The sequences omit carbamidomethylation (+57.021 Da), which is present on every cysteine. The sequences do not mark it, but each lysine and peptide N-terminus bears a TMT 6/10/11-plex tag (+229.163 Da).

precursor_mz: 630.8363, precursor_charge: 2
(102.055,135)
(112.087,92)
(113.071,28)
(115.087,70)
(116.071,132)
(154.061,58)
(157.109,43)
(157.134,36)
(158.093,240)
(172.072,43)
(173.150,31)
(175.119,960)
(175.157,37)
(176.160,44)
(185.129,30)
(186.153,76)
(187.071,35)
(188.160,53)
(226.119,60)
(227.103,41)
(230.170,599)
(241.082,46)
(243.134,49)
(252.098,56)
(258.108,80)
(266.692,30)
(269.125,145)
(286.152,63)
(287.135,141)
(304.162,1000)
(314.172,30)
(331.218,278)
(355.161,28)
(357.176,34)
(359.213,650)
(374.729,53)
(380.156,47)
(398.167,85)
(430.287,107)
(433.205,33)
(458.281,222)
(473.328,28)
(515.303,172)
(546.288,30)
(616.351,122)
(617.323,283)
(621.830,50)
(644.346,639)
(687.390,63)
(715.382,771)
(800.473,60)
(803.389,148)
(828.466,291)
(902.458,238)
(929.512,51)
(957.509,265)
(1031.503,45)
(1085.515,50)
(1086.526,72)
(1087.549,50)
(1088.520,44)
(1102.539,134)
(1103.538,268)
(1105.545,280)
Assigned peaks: immonium E = 102.055, immonium R-NH3 = 112.087, y1-H2O = 157.109, internal-AL-CO = 157.134, y1-NH3 = 158.093, y1 = 175.119, internal-AL = 185.129, internal-GE = 187.071, cleaved tag = 230.170, internal-LE = 243.134, internal-GEA = 258.108, y2-H2O = 286.152, y2-NH3 = 287.135, y2 = 304.162, internal-EAL = 314.172, a1 = 331.218, internal-VGEA = 357.176, b1 = 359.213, a2 = 430.287, y3 = 433.205, b2 = 458.281, b3 = 515.303, y4 = 546.288, a4 = 616.351, y5 = 617.323, precursor-H2O²⁺ = 621.830, b4 = 644.346, a5 = 687.390, b5 = 715.382, a6 = 800.473, y7 = 803.389, b6 = 828.466, y8 = 902.458, a7 = 929.512, b7 = 957.509
Matches:
1) EVGEALEER [99%]
Calculated monoisotopic mass: 1259.6560 Da
Explained intensity: 79%
Organism: Mus musculus

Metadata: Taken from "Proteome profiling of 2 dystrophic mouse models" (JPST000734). The sample under study is from Mus musculus. The sample: strain: C57BL/6 background; material: tibialis anterior muscle; health: mixed: healthy and Duchenne muscular dystrophy models; time: 80 weeks of age; multiplexed genotypes: wild type, mdx, mdx52 (3 mice each); fraction: IEF fraction 22. The digesting enzyme was trypsin. Measured on Q Exactive (HCD).